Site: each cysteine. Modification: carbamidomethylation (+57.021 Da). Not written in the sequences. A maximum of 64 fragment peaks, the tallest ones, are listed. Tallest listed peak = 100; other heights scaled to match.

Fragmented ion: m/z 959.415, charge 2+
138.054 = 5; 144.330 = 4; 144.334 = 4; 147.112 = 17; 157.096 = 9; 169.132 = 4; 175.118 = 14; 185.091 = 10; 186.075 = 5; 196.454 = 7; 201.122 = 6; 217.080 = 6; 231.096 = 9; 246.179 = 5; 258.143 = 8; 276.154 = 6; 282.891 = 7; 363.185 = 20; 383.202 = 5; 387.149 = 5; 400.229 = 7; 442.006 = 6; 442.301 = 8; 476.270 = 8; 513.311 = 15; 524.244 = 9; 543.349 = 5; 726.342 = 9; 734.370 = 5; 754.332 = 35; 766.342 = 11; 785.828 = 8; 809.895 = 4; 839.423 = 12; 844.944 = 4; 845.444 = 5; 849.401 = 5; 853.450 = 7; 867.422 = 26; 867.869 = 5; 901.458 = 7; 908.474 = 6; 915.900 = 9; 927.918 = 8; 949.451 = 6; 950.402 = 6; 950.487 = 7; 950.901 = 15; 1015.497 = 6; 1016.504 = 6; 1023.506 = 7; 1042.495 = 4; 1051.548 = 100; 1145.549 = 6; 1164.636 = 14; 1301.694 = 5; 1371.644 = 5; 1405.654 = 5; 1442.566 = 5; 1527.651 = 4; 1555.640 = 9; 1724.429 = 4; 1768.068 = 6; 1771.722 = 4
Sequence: SPSDCSNFDREFLSEK
Chance of being right: 99%
Bond coverage: 10 of 15
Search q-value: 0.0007
Protein's organism: Sparus aurata
Order not fixed by the main ion series: S3-D4, S6-F8, R10-F12
Interpreted peaks:
138.054 = 5 "?"; 144.330 = 4 "?"; 144.334 = 4 "?"; 147.112 = 17 "y1"; 157.096 = 9 "a2"; 169.132 = 4 "?"; 175.118 = 14 "?"; 185.091 = 10 "b2"; 186.075 = 5 "?"; 196.454 = 7 "?"; 201.122 = 6 "?"; 217.080 = 6 "?"; 231.096 = 9 "?"; 246.179 = 5 "?"; 258.143 = 8 "y2-H2O"; 276.154 = 6 "y2"; 282.891 = 7 "?"; 363.185 = 20 "y3"; 383.202 = 5 "?"; 387.149 = 5 "b4"; 400.229 = 7 "?"; 442.006 = 6 "?"; 442.301 = 8 "?"; 476.270 = 8 "y4"; 513.311 = 15 "?"; 524.244 = 9 "?"; 543.349 = 5 "?"; 726.342 = 9 "?"; 734.370 = 5 "y6-H2O"; 754.332 = 35 "?"; 766.342 = 11 "y12(2+)"; 785.828 = 8 "?"; 809.895 = 4 "?"; 839.423 = 12 "?"; 844.944 = 4 "?"; 845.444 = 5 "?"; 849.401 = 5 "?"; 853.450 = 7 "?"; 867.422 = 26 "?"; 867.869 = 5 "?"; 901.458 = 7 "?"; 908.474 = 6 "y7"; 915.900 = 9 "y15(2+)"; 927.918 = 8 "?"; 949.451 = 6 "?"; 950.402 = 6 "prec-H2O(2+)"; 950.487 = 7 "?"; 950.901 = 15 "prec-NH3(2+)"; 1015.497 = 6 "?"; 1016.504 = 6 "?"; 1023.506 = 7 "y8"; 1042.495 = 4 "?"; 1051.548 = 100 "?"; 1145.549 = 6 "?"; 1164.636 = 14 "?"; 1301.694 = 5 "?"; 1371.644 = 5 "y11"; 1405.654 = 5 "?"; 1442.566 = 5 "b12"; 1527.651 = 4 "a13"; 1555.640 = 9 "b13"; 1724.429 = 4 "?"; 1768.068 = 6 "?"; 1771.722 = 4 "b15"

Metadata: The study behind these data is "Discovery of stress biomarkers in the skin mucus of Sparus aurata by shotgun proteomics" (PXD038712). The sample originates from Sparus aurata. Conditions of this sample: material: skin mucus; treatment: hypoxia. Proteins were cut into peptides with trypsin. Tandem mass spectra were obtained on Q Exactive.